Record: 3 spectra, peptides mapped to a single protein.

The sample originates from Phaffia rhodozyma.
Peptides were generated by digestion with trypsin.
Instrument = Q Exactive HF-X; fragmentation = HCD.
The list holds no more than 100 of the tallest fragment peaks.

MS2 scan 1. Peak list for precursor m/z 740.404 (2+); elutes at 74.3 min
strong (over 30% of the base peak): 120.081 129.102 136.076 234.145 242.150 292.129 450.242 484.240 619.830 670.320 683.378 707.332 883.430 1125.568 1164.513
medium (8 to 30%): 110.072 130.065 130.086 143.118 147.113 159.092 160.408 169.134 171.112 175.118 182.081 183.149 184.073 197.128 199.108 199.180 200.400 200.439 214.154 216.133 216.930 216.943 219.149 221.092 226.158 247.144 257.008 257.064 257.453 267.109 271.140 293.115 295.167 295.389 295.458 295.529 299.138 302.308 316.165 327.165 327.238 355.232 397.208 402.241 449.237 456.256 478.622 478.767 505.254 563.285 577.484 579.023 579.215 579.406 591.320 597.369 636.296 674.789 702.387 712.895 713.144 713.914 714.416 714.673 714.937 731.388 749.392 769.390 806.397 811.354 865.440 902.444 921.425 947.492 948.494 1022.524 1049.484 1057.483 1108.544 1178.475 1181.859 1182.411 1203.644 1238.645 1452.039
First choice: AGLLK[GG]NVWSYSK
Est. probability: 99%
Annotated peaks:
129.102	y1-H2O
130.086	y1-NH3
136.076	imm(Y)
147.113	y1
159.092	imm(W)
214.154	a3
216.133	y2-H2O
234.145	y2
242.150	b3
327.238	a4
355.232	b4
397.208	y3
456.256	int(K[GG]NV)
484.240	y4
563.285	y8++
597.369	b5
619.830	y9++
670.320	y5
769.390	y6
883.430	y7
1108.544	y8-NH3
1125.568	y8
1238.645	y9

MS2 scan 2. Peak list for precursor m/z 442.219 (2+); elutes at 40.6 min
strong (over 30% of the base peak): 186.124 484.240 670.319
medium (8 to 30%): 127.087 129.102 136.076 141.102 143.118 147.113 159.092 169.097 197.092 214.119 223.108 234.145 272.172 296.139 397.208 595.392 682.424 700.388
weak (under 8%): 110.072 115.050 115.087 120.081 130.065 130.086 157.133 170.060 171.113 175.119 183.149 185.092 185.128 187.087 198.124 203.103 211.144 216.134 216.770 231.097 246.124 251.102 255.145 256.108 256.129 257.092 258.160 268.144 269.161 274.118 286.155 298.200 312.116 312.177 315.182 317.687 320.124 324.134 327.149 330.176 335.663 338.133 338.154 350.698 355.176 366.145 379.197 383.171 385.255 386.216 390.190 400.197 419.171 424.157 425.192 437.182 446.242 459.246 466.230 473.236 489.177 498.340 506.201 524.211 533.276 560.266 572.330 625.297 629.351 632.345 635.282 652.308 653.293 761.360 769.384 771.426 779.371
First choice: NVWSYSK
Est. probability: 99%
Annotated peaks:
129.102	y1-H2O
130.086	y1-NH3
136.076	imm(Y)
147.113	y1
159.092	imm(W)
186.124	a2
197.092	b2-NH3
214.119	b2
216.134	y2-H2O
223.108	int(SY-CO)
234.145	y2
246.124	int(WS-CO)
251.102	int(SY)
256.108	int(WS-H2O)
258.160	int(VW-CO)
274.118	int(WS)
286.155	int(VW)
320.124	int(SYS-H2O)
327.149	y5-NH3++
335.663	y5++
338.133	int(SYS)
379.197	y3-H2O
383.171	b3-NH3
397.208	y3
400.197	b3
419.171	int(WSY-H2O)
437.182	int(WSY)
466.230	y4-H2O
484.240	y4
524.211	int(WSYS)
652.308	y5-H2O
653.293	y5-NH3
670.319	y5
769.384	y6

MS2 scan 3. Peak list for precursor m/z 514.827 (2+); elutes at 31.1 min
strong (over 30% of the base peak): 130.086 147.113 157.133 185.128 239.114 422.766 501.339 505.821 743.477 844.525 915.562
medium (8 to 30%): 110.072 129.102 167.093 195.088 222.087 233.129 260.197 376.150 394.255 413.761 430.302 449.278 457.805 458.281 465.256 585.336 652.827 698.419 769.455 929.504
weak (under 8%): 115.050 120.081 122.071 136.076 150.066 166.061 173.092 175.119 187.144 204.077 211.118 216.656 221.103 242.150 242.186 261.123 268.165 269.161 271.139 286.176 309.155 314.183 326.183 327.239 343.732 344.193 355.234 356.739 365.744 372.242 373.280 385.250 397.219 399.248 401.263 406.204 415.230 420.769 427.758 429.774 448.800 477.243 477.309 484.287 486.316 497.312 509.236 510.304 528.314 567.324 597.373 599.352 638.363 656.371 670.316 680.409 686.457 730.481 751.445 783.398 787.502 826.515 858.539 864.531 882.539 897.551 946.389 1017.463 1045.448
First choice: LATK[GG]AGLLK
Est. probability: 99%
Annotated peaks:
129.102	y1-H2O
130.086	y1-NH3
147.113	y1
157.133	a2
173.092	int(AT)
185.128	b2
242.150	int(AGL)
242.186	y2-H2O
260.197	y2
268.165	b3-H2O
286.176	b3
314.183	int(K[GG]A)
326.183	int(TK[GG]-H2O)
344.193	int(TK[GG])
355.234	int(AGLL)
372.242	y6++
373.280	y3
397.219	int(ATK[GG]-H2O)
413.761	y7-H2O++
415.230	int(ATK[GG])
422.766	y7++
430.302	y4
449.278	y8-H2O++
458.281	y8++
484.287	int(K[GG]AGL)
501.339	y5
505.821	prec-H2O++
510.304	b4-H2O
528.314	b4
599.352	b5
638.363	b6-H2O
656.371	b6
743.477	y6
751.445	b7-H2O
769.455	b7
826.515	y7-H2O
844.525	y7
864.531	b8-H2O
882.539	b8
897.551	y8-H2O
915.562	y8

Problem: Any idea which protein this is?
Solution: 40S ribosomal protein S21 (A0A0F7SQ05).

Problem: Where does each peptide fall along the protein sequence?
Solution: LATKAGLLK (72-80), AGLLKNVWSYSK (76-87), NVWSYSK (81-87).

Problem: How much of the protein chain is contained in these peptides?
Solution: The protein has 87 residues and they cover 16 of them (18%).